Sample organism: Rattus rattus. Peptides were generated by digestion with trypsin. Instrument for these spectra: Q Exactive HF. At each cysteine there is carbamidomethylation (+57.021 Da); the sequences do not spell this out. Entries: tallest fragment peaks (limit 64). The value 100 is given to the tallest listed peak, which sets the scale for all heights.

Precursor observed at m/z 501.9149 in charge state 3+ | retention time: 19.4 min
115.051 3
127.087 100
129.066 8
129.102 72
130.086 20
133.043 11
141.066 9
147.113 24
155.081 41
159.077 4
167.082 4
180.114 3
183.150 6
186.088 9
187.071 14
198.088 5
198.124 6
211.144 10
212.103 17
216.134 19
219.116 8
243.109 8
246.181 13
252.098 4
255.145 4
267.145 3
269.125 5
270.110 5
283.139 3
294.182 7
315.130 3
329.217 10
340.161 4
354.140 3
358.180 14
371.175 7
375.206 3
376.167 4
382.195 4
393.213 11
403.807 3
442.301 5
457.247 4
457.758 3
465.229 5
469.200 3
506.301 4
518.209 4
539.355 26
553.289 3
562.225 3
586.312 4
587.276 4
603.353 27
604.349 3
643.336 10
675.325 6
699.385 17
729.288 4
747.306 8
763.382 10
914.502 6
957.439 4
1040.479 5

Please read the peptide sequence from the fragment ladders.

The precursor at m/z 501.9149, charge 3+, has a neutral mass of 1502.723 Da.

Here is the y series, read from the C-terminus and starting from water plus a proton (19.018):
y1 147.113: +128.095 = K
y2 246.181: +99.068 = V
y3 393.213: +147.032 = M(+15.99)
y4 506.301: +113.088 = L/I
y5 603.353: +97.052 = P
y6 763.382: +160.029 = C(+57.02)
From the last y ion up to MH+: 740.35 = a gap, not read here

b-ion ladder, read starting at the N-terminus, from a single proton (1.007):
b2 155.081: +154.074 = maybe G + P; order not shown
b3 212.103: +57.022 = G
b4 269.125: +57.022 = G
b5 340.161: +71.036 = A

The complement of y 763.382 lies 401.19 from b 340.161: a gap, not read here

So far the sequence reads <154.074>GGA<401.19>CPLM(ox)VK, with masses in place of the unread parts. L is written for L/I.

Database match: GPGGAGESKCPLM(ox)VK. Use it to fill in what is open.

The gap of 154.074 is GP, calculated 154.074.
The gap of 401.19 is GESK, calculated 401.191.
Its calculated mass is 1502.722 Da, and the precursor gives 1502.723.

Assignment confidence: near certain, 99%
Matched peaks:
GG internal	115.05
a2	127.09
GA internal	129.07
y1-H2O	129.10
y1-NH3	130.09
C(cam) immonium	133.04
y1	147.11
b2	155.08
GE-CO internal	159.08
PL-CO internal	183.15
GGA internal	186.09
GE internal	187.07
SK-H2O internal	198.12
PL internal	211.14
b3	212.10
SK internal	216.13
GGAG internal	243.11
y2	246.18
b4	269.13
PGGA internal	283.14
GAGE internal	315.13
y3-CH4SO	329.22
b5	340.16
PLM(ox) internal	358.18
b9++	371.18
y3-H2O	375.21
SKC internal	376.17
y6++	382.20
y3	393.21
y4-CH4SO	442.30
PLM(ox)V internal	457.25
PGGAGE internal	469.20
y4	506.30
CPLM(ox) internal	518.21
y5-CH4SO	539.36
y5	603.35
y13++	675.33
y6-CH4SO	699.39
y6	763.38